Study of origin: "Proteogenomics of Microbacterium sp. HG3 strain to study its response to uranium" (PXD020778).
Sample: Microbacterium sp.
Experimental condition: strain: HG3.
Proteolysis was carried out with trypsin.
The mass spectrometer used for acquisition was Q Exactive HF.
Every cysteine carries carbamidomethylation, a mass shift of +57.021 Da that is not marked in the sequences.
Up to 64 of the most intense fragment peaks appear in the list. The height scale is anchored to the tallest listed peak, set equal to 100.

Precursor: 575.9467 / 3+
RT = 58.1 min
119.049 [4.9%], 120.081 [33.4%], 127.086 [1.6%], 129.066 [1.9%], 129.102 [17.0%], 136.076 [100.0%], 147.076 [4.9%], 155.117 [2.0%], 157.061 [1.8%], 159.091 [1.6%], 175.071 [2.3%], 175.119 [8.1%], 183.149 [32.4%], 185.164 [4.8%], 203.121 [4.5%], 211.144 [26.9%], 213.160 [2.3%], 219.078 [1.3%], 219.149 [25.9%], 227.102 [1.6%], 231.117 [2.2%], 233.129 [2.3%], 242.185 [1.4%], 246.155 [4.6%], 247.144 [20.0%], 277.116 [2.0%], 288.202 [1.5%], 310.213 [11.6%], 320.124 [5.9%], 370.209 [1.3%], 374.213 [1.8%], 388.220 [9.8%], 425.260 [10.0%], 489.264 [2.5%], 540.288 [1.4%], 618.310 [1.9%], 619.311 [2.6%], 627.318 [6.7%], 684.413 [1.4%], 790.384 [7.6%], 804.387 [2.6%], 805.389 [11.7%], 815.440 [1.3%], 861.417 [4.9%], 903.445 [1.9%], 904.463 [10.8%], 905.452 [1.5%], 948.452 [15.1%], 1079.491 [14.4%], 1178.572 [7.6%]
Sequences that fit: {"SSYPLVMSAYSDHIR": "confident, 99%"}
PTMs: none; Elemental formula: C76H116N20O24S; Theoretical neutral mass: 1724.8192 Da; Matched intensity: 60%; Bonds covered: 10 of 14; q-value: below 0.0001; Observed mass: 1724.818 Da; Order not fixed by the main ion series: Y3-V6
Marked peaks:
119.049 [4.9%] = n/a, 120.081 [33.4%] = n/a, 127.086 [1.6%] = n/a, 129.066 [1.9%] = n/a, 129.102 [17.0%] = n/a, 136.076 [100.0%] = Imm-Y, 147.076 [4.9%] = a2+, 155.117 [2.0%] = n/a, 157.061 [1.8%] = b2-H2O+, 159.091 [1.6%] = n/a, 175.071 [2.3%] = b2+, 175.119 [8.1%] = y1+, 183.149 [32.4%] = internal PL-CO, 185.164 [4.8%] = internal LV-CO, 203.121 [4.5%] = internal VM-CO, 211.144 [26.9%] = internal PL, 213.160 [2.3%] = internal LV, 219.078 [1.3%] = internal MS, 219.149 [25.9%] = n/a, 227.102 [1.6%] = n/a, 231.117 [2.2%] = internal VM, 233.129 [2.3%] = n/a, 242.185 [1.4%] = n/a, 246.155 [4.6%] = n/a, 247.144 [20.0%] = n/a, 277.116 [2.0%] = n/a, 288.202 [1.5%] = y2+, 310.213 [11.6%] = internal PLV, 320.124 [5.9%] = b3-H2O+, 370.209 [1.3%] = n/a, 374.213 [1.8%] = n/a, 388.220 [9.8%] = n/a, 425.260 [10.0%] = y3+, 489.264 [2.5%] = n/a, 540.288 [1.4%] = y4+, 618.310 [1.9%] = n/a, 619.311 [2.6%] = n/a, 627.318 [6.7%] = y5+, 684.413 [1.4%] = n/a, 790.384 [7.6%] = y6+, 804.387 [2.6%] = n/a, 805.389 [11.7%] = n/a, 815.440 [1.3%] = n/a, 861.417 [4.9%] = y7+, 903.445 [1.9%] = n/a, 904.463 [10.8%] = n/a, 905.452 [1.5%] = n/a, 948.452 [15.1%] = y8+, 1079.491 [14.4%] = y9+, 1178.572 [7.6%] = n/a